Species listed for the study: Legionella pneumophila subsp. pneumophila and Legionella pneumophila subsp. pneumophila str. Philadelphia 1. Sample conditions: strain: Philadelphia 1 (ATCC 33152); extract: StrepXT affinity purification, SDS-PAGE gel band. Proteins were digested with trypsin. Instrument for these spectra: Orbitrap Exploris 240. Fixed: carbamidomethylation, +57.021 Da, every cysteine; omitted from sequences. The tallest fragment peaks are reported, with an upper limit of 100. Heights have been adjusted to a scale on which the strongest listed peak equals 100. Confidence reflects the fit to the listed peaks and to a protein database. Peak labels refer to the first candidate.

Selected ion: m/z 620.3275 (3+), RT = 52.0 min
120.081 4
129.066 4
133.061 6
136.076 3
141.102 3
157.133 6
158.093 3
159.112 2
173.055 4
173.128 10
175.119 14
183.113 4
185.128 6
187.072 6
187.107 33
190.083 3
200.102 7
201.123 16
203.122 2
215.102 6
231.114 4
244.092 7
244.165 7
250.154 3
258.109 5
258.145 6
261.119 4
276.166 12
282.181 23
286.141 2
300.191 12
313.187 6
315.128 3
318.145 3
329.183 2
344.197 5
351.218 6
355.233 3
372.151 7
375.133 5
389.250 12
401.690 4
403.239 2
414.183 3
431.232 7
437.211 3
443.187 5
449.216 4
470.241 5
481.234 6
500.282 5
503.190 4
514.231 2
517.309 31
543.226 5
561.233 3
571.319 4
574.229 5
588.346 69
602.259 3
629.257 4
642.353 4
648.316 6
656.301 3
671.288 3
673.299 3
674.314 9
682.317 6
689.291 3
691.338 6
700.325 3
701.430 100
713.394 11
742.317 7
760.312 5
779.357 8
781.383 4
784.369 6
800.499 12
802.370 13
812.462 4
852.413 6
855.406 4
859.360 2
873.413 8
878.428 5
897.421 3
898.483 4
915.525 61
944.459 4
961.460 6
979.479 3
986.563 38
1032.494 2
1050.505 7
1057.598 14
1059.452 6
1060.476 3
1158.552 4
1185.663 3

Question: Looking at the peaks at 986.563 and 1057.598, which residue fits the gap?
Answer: The difference is 71.035, which corresponds to alanine (A), residue mass 71.037.

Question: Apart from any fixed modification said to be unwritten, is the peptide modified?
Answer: Modified: yes (deamidation on N11).

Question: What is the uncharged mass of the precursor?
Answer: 1857.961 Da, calculated as (m/z − 1.00728) × 3.

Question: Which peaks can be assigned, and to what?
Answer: 175.119 (y1) | 276.166 (y2) | 389.250 (y3) | 517.309 (y4) | 588.346 (y5) | 701.430 (y6) | 351.218 (y6²⁺) | 800.499 (y7) | 915.525 (y8) | 986.563 (y9) | 1057.598 (y10) | 1185.663 (y11) | 201.123 (b2) | 300.191 (b3) | 431.232 (b4) | 674.314 (b7) | 802.370 (b8) | 873.413 (b9) | 1158.552 (b12) | 158.093 (y1-NH3) | 500.282 (y4-NH3) | 250.154 (y4-H2O²⁺) | 571.319 (y5-NH3) | 183.113 (b2-H2O) | 282.181 (b3-H2O) | 470.241 (b5-H2O) | 656.301 (b7-H2O) | 784.369 (b8-H2O) | 855.406 (b9-H2O) | 173.128 (a2) | 403.239 (a4) | 157.133 (internal LA-CO) | 159.112 (internal SV-CO) | 185.128 (internal LA) | 187.072 (internal GE) | 187.107 (internal SV) | 200.102 (internal QA) | 203.122 (internal VM-CO) | 215.102 (internal N[+0.9840]V) | 231.114 (internal VM) | 244.092 (internal GGE) | 258.109 (internal EQ) | 286.141 (internal AN[+0.9840]V) | 313.187 (internal LAQ) | 315.128 (internal GEQ) | 318.145 (internal SVM) | 372.151 (internal GGEQ) | 375.133 (internal MGGE)

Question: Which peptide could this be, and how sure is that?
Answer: ISVMGGEQAAN[+0.9840]VLAQITR
P(correct): 99%

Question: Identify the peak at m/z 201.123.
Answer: m/z 201.123: b2, the first 2 residues (IS), charge 1+.

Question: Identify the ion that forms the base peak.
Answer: For m/z 701.430, the assignment is y6: the last 6 residues (LAQITR), charge 1+.